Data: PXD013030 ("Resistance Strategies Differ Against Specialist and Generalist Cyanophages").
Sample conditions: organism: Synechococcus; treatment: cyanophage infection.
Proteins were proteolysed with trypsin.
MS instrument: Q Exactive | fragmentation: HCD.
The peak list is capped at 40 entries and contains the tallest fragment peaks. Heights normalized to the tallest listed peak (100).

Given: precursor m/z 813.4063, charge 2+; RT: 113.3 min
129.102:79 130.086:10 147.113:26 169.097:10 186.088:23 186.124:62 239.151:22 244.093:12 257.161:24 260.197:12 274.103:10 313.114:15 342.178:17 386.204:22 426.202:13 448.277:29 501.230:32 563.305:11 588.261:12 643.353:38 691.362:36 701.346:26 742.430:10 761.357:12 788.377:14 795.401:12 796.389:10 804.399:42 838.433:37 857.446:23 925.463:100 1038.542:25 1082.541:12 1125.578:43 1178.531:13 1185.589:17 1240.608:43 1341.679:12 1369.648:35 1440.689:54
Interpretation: GKAEDSISFGADSTLK
Confidence: 99%
Modified residues: none; Elemental formula: C69H112N18O27; Monoisotopic mass: 1624.7944 Da; Precursor error: +2.2 ppm; Intensity explained: 80%; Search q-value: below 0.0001
Assigned peaks: y1-H2O 129.102 | y1-NH3 130.086 | y1 147.113 | b2-NH3 169.097 | b2 186.124 | b3-H2O 239.151 | GAD internal 244.093 | b3 257.161 | y2 260.197 | ADS internal 274.103 | b4 386.204 | y4 448.277 | b5 501.230 | y5 563.305 | b6 588.261 | y7 691.362 | b7 701.346 | b8 788.377 | parent-H2O²⁺ 804.399 | y8 838.433 | y9 925.463 | y10 1038.542 | y11 1125.578 | b12 1178.531 | y12 1240.608 | y13 1369.648 | y14 1440.689